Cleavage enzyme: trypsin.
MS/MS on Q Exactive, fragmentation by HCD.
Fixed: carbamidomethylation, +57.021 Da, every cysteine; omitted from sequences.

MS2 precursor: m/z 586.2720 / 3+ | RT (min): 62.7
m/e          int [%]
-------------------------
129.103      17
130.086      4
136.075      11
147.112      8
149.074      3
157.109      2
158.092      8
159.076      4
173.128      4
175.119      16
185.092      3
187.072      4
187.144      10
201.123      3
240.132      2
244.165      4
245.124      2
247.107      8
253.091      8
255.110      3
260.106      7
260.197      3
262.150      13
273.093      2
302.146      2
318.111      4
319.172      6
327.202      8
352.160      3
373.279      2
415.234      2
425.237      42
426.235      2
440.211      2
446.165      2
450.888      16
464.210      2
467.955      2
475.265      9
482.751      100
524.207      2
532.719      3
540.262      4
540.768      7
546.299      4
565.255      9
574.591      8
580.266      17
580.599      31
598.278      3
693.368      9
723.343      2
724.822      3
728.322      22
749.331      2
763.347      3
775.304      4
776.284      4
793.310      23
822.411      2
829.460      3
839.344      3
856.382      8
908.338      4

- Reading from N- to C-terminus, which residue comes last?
  R, that is, arginine.

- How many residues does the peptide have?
  It contains 15 residues.

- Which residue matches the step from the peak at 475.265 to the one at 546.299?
  Peak-to-peak difference 71.034; matches alanine (A), residue mass 71.037.

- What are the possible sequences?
  QYDRDDDRFAGVGSR, 99%

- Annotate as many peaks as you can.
  136.08 imm Y; 157.11 y1-H2O; 158.09 y1-NH3; 175.12 y1; 245.12 y2-NH3; 262.15 y2; 302.15 y3-NH3; 319.17 y3; 425.24 y8++; 450.89 y12+++; 475.27 y5; 482.75 y9++; 524.21 b8-NH3++; 532.72 b8++; 540.26 y10++; 546.30 y6; 580.27 parent-H2O+++; 580.60 parent-NH3+++; 693.37 y7; 724.82 y13-NH3++; 775.30 b6-H2O; 776.28 b6-NH3; 793.31 b6; 908.34 b7
Likely interfering peptide: DAMQYTSDSR, 2+, precursor 587.25. Ions: 187.07 b2; 318.11 b3; 464.21 y4; 565.26 y5; 728.32 y6; 856.38 y7